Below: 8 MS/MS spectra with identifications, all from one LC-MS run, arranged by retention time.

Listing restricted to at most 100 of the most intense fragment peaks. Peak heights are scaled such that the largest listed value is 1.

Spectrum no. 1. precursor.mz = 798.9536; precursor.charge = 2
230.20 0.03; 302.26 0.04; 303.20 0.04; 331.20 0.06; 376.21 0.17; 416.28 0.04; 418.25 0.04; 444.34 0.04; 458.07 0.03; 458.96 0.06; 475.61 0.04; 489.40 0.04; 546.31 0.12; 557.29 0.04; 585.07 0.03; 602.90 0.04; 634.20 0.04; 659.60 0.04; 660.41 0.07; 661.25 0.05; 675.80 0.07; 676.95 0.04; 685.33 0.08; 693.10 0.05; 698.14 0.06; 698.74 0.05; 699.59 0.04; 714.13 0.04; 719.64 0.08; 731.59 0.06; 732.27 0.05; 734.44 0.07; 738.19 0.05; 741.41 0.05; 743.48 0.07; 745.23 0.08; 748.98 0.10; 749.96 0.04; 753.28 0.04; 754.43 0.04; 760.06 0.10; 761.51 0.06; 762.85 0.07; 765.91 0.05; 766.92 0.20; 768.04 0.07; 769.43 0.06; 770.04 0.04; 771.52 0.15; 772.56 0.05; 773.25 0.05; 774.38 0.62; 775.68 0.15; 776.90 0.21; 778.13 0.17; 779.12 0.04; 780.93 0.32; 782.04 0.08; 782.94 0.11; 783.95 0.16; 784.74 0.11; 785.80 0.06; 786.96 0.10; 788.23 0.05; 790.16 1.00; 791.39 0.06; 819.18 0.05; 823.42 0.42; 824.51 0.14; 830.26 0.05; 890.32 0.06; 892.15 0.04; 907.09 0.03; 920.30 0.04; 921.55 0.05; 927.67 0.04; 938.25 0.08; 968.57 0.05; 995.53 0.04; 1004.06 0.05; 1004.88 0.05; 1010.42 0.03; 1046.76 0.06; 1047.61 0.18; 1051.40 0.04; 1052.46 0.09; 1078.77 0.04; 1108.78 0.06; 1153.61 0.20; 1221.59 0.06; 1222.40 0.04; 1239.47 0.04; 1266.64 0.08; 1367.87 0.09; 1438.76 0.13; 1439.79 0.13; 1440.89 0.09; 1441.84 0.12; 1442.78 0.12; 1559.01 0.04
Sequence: [TMT6plex]-TLTNDYNGLK[TMT6plex]
Probability: 99%
Runners-up: nothing close
Matched peaks: 331.20 b1, 376.21 y1, 416.28 a2, 444.34 b2, 489.40 y2, 546.31 y3, 660.41 y4, 774.38 b5, 790.16 parent-H2O^2, 823.42 y5, 824.51 y5+i, 1051.40 b7, 1052.46 y7, 1153.61 y8, 1221.59 b9, 1222.40 b9+i, 1266.64 y9

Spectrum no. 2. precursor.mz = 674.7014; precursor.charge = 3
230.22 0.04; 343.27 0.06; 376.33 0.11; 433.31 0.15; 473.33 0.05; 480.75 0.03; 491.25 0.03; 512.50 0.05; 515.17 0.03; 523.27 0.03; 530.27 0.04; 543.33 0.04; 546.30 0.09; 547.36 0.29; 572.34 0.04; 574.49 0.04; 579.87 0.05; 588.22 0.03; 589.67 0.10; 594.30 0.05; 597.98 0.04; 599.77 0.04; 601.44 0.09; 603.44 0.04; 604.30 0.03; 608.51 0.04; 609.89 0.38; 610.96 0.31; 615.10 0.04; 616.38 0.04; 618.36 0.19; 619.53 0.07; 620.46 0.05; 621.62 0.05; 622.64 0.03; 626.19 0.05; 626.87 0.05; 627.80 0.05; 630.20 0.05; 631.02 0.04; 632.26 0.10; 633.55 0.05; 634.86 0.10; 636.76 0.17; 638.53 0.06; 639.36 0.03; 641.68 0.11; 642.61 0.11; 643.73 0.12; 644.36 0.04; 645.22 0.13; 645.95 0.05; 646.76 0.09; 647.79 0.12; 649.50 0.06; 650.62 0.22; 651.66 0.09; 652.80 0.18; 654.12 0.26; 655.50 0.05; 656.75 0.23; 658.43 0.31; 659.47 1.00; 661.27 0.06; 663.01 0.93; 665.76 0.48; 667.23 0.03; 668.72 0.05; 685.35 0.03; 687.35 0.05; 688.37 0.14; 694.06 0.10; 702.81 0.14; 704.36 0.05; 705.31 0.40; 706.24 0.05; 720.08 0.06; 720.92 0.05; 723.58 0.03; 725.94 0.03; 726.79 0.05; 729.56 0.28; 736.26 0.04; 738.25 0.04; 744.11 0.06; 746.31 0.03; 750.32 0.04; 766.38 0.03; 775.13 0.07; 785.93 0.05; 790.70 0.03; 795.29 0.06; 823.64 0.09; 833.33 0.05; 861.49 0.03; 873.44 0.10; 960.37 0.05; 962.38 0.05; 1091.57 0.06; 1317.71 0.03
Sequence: [TMT6plex]-ISLSNESSNGVSANGK[TMT6plex]
Probability: 90%
Runners-up: nothing close
Matched peaks: 343.27 b1, 376.33 y1, 433.31 y2, 543.33 b3, 547.36 y3, 609.89 b10^2, 618.36 y4, 619.53 y4+i, 650.62 b11-H2O^2, 659.47 b11^2, 688.37 y5-NH3 or y12-NH3^2, 694.06 b12-H2O^2, 702.81 b12^2, 705.31 y5, 706.24 y5+i, 729.56 b13-H2O^2, 861.49 y7, 873.44 b6, 1317.71 b11

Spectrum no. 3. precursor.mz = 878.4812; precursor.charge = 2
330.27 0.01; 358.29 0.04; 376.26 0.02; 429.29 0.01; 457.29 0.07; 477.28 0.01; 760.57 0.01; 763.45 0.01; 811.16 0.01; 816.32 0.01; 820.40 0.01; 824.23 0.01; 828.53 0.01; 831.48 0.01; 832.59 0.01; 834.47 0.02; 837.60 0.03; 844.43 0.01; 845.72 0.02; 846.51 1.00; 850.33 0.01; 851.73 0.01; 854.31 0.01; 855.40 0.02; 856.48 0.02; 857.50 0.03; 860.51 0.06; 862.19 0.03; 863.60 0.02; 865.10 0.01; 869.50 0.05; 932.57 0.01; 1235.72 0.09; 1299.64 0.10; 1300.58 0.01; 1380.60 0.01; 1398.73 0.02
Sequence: [TMT6plex]-QVPC[Carbamidomethyl]FASM[Oxidation]LTK[TMT6plex]
Probability: 90%
Runners-up: nothing close
Matched peaks: 376.26 y1, 457.29 b2, 477.28 y2, 869.50 parent-H2O^2, 1299.64 y9, 1300.58 y9+i

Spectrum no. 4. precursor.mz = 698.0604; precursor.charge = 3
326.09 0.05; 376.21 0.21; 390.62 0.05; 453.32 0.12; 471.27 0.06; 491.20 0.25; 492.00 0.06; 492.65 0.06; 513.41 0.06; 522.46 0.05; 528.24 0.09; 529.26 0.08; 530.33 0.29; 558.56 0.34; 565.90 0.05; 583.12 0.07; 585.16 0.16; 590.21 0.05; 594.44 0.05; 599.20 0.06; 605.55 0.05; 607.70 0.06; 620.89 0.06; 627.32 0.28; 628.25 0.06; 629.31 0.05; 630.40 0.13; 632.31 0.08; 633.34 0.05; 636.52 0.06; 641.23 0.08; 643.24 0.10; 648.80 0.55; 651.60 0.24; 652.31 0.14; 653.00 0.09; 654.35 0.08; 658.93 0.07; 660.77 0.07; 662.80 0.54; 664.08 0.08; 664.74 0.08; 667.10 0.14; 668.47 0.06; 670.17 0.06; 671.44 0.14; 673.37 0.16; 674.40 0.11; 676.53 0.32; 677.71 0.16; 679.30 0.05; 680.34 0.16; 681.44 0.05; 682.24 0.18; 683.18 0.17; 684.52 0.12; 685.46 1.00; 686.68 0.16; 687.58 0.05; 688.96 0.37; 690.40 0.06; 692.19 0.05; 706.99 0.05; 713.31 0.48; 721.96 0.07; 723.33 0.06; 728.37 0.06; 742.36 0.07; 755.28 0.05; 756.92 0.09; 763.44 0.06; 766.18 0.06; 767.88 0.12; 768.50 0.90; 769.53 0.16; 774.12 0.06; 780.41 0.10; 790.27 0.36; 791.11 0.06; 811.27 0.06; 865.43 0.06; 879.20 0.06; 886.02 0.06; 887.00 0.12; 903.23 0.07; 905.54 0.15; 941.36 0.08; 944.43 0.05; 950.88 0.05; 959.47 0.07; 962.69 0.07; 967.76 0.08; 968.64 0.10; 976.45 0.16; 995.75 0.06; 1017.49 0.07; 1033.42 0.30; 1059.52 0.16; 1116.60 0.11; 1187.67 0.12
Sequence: [TMT6plex]-AGIGVYWGPGHPLNVGIR
Probability: 99%
Runners-up: nothing close
Matched peaks: 453.32 b3-H2O or y8^2, 471.27 b3, 528.24 b4, 530.33 y10^2, 558.56 y11^2 or y5, 627.32 b5, 628.25 b5+i, 652.31 y12^2, 662.80 b11^2, 671.44 y6, 767.88 b13^2, 768.50 y7, 769.53 y7+i, 790.27 b6, 791.11 b6+i, 905.54 y8, 976.45 b7, 1033.42 b8, 1059.52 y10, 1116.60 y11, 1187.67 b10

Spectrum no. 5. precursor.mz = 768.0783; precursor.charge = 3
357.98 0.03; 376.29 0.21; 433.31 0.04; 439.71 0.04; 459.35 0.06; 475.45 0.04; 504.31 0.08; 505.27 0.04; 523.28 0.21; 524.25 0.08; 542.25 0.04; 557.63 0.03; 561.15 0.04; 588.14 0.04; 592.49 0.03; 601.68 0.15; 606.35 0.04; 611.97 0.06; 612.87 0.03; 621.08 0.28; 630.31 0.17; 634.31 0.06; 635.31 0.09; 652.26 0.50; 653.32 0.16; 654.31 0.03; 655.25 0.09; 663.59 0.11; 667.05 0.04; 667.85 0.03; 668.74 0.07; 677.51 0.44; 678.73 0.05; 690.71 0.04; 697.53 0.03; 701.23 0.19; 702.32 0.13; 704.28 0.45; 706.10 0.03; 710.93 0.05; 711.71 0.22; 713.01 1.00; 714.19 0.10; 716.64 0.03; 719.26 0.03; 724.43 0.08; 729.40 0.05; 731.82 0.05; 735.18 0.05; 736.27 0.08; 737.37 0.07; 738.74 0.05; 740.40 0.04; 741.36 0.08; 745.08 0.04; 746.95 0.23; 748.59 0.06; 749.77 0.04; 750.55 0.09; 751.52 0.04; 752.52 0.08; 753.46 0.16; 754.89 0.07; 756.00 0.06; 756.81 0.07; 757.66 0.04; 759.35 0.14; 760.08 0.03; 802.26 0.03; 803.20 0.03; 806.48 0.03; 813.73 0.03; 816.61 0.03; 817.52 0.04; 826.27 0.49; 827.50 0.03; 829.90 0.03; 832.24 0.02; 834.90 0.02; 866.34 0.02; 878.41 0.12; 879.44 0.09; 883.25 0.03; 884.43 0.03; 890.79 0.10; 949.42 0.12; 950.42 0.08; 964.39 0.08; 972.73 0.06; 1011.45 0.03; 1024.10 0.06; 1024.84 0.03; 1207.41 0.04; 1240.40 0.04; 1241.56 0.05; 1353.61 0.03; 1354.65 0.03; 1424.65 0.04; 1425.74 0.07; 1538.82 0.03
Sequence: [TMT6plex]-YNGATFQNDIALIEM[Oxidation]K[TMT6plex]
Probability: 99%
Runners-up: nothing close
Matched peaks: 376.29 y1, 523.28 y2, 524.25 y2+i, 621.08 b9^2, 634.31 y3-H2O, 635.31 b4, 652.26 y3, 653.32 y3+i, 677.51 b10^2, 701.23 y10-H2O^2, 704.28 b11-H2O^2, 713.01 b11^2, 719.26 b5-NH3, 736.27 b5, 826.27 b13^2, 866.34 b6-NH3, 878.41 y5, 879.44 y5+i, 890.79 b14^2, 949.42 y6, 950.42 y6+i, 964.39 b15^2, 1011.45 b7, 1353.61 b10, 1354.65 b10+i, 1424.65 b11

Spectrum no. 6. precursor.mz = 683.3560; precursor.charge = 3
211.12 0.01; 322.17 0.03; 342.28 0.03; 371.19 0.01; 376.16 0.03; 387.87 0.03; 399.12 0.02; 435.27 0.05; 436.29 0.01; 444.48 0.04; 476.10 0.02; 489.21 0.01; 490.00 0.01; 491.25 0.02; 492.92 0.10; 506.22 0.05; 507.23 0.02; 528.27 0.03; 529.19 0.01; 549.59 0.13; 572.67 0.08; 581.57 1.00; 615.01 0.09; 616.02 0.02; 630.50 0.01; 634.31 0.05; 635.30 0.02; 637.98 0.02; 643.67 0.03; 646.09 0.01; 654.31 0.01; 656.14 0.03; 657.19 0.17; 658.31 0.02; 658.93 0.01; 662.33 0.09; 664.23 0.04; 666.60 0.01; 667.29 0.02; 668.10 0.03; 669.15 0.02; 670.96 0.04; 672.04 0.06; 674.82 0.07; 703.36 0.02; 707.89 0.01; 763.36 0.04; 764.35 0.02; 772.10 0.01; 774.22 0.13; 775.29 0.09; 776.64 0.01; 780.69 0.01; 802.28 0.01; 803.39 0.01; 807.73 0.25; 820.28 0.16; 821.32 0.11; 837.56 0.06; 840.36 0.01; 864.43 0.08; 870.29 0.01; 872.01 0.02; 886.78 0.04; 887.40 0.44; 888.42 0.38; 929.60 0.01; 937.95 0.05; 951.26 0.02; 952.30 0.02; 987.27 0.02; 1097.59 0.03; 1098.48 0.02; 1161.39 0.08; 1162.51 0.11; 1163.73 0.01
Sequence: [TMT6plex]-NFPDAIPLMGEQALM[Oxidation]R
Probability: 99%
Runners-up: nothing close
Matched peaks: 322.17 y2, 435.27 y3, 436.29 y3+i, 476.10 y8^2, 492.92 b7^2, 506.22 y4, 507.23 y4+i, 549.59 b8^2, 581.57 y10^2, 615.01 b9^2, 634.31 y5, 635.30 y5+i, 703.36 b4, 763.36 y6, 764.35 y6+i, 774.22 b5, 807.73 b13^2, 820.28 y7, 821.32 y7+i, 887.40 b6, 951.26 y8, 1097.59 b8, 1098.48 b8+i, 1161.39 y10

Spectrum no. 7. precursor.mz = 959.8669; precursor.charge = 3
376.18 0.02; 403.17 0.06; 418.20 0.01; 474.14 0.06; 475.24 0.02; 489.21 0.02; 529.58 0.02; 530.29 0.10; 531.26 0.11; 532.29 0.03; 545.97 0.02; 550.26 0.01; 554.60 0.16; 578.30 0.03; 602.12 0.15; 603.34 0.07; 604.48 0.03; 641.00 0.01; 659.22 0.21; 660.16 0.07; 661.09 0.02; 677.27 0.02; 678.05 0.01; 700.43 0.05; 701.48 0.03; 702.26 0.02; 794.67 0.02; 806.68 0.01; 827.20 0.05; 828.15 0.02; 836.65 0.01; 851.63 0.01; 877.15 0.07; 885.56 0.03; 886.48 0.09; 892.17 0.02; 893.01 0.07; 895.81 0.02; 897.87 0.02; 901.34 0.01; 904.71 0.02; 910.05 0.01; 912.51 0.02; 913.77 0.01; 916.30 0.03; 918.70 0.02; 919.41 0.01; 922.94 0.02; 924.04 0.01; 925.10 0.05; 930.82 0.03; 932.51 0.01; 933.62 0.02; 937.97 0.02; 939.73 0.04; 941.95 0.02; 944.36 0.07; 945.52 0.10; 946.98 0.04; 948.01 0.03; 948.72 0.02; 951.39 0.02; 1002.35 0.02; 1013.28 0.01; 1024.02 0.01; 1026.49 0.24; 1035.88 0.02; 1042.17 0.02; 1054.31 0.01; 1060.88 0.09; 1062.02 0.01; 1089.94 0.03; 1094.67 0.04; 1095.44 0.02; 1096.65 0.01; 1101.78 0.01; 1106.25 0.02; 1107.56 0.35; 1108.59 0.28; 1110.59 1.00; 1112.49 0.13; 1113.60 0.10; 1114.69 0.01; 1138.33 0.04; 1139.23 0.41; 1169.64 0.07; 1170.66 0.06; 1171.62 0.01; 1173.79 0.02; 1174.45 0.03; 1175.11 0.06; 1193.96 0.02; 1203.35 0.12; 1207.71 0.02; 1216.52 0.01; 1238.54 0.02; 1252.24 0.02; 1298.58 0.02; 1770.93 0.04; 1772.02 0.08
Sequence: [Acetyl]-ASAMAGAGPAPGLPVAGGPVVPGPGVGIPGK[TMT6plex]
Probability: 99%
Runners-up: nothing close
Matched peaks: 376.18 y1, 403.17 b4, 474.14 b5, 475.24 b5+i, 530.29 y3, 531.26 b6, 532.29 b6+i, 554.60 y10^2, 602.12 b7, 659.22 b8, 660.16 b8+i, 700.43 y5, 827.20 b10, 828.15 b10+i, 877.15 b21-H2O^2, 1026.49 y21^2, 1094.67 b13, 1107.56 y10, 1108.59 y10+i, 1110.59 y23^2, 1770.93 b21

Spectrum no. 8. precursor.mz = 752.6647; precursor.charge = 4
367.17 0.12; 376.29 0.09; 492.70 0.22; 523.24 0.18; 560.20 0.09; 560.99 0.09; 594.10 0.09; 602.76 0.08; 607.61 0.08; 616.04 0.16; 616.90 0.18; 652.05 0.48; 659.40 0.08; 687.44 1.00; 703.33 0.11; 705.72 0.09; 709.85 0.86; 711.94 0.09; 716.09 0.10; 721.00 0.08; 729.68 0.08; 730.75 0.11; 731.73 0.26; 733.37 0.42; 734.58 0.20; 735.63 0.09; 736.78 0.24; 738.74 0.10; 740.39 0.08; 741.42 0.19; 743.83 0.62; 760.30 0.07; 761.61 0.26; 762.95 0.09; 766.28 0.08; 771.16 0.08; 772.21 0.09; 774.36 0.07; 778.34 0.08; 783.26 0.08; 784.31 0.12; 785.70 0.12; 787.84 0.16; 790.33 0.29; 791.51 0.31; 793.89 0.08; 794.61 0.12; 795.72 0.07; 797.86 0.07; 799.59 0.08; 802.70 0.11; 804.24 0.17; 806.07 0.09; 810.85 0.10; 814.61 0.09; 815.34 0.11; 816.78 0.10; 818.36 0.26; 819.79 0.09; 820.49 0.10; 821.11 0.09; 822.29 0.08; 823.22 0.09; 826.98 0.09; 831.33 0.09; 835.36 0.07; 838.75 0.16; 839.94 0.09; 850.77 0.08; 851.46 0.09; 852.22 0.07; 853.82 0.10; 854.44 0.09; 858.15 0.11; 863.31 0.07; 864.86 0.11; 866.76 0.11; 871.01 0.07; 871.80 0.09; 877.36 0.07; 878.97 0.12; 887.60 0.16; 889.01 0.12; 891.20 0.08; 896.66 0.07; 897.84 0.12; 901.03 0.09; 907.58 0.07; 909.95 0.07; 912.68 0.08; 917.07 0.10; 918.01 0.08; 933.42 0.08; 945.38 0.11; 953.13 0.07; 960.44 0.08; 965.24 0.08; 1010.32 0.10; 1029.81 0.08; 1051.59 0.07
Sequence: [TMT6plex]-QDIFQEQLAAIPEFMNLGPLFK[TMT6plex]
Probability: 90%
Runners-up: nothing close
Matched peaks: 376.29 y1, 523.24 y2, 652.05 b9^2, 687.44 b10^2, 733.37 y4 or b4, 743.83 b11^2, 761.61 y11^2, 790.33 y5, 889.01 y14^2, 945.38 y15^2

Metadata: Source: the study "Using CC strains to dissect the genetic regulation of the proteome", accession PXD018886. The material is from Mus musculus. Sample details: material: liver; strain: Collaborative Cross inbred strains (mixed); mixed: 10 Collaborative Cross mice of both sexes plus pooled reference channel. The protease here was trypsin. How were the spectra acquired? On Orbitrap Fusion Lumos, using CID. Expect fragment mass errors of up to 0.5 m/z.